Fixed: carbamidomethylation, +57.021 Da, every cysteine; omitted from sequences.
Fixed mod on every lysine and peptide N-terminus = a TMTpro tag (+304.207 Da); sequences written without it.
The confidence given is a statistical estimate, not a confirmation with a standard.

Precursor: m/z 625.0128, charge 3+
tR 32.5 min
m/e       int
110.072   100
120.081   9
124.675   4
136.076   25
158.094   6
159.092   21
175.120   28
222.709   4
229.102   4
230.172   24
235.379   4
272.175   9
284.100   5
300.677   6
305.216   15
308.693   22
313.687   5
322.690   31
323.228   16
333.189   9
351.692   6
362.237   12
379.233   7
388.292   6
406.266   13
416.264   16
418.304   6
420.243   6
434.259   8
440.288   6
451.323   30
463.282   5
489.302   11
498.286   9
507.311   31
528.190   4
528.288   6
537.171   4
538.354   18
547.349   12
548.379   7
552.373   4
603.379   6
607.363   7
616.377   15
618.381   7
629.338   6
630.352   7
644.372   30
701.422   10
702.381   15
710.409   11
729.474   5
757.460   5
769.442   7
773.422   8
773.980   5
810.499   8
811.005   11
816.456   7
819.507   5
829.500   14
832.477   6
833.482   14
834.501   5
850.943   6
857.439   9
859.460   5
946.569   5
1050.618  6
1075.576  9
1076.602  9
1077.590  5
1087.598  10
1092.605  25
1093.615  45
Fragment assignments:
y1 451.323
y2 538.354
y3 701.422
y4 816.456
b1 406.266
b2 507.311
b3 644.372
b3++ 322.690
b4 757.460
b4++ 379.233
b2-H2O 489.302
b3-H2O++ 313.687
a3 616.377
immonium H 110.072
immonium Y 136.076
immonium W 159.092
whole tag 305.216
Assignment: TTHLWNDYSK (very strong, 99%)
Modified residues: only the fixed ones; Elemental formula: C73[13C]14H131N17[15N]4O24; Mass error: +7.4 ppm; Intensity explained: 41%; Bonds covered: 8 of 9; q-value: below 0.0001; Protein match: Mitochondrial ubiquitin ligase activator of NFKB 1 (Mul1, Q8VCM5); Protein positions: 106-115; Species: Mus musculus; Measured neutral mass: 1872.017 Da; Order not fixed by the main ion series: W5-N6

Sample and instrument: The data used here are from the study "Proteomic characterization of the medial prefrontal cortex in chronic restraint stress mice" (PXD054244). The sample analysed here came from Mus musculus. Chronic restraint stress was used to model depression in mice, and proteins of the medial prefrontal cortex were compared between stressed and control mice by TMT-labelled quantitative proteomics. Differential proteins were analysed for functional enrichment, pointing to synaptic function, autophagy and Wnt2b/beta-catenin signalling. Conditions of this sample: material: medial prefrontal cortex. The proteins underwent trypsin digestion. The measurements were made on Orbitrap Fusion Lumos.